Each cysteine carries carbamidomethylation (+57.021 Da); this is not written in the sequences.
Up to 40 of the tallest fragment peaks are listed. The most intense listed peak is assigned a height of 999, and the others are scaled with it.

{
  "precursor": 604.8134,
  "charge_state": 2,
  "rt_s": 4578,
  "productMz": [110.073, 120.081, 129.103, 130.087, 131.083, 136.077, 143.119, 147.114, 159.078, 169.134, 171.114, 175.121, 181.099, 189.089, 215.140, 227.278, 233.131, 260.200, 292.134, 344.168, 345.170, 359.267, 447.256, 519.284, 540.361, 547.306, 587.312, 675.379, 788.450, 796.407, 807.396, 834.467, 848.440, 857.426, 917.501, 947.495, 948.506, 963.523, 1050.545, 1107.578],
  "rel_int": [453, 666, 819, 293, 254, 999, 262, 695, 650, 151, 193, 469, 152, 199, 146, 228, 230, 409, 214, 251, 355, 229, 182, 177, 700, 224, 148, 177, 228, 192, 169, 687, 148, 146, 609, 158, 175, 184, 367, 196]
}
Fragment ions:
147.11 y1
260.20 y2
359.27 y3
834.47 y7
963.52 y8
1050.55 y9
1107.58 y10
159.08 b2
129.10 y1-H2O
130.09 y1-NH3
131.08 a2
120.08 F immonium
Best hit: TGSENDFVVLK
Confidence: confident
Formula: C53H85N13O19
Calculated mass: 1207.6085 Da
Precursor error: +3.1 ppm
Intensity explained: 41%
Backbone bonds with an ion: 7 of 10
Precursor neutral mass: 1207.612 Da
Order not shown by the fragments: N5-V8

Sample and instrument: The sample material stems from Homo sapiens. The sample: material: RNA pull-down eluate; treatment: bait: biotinylated sense HILPS RNA. Digestion protease: trypsin. Which instrument and fragmentation? Q Exactive and HCD.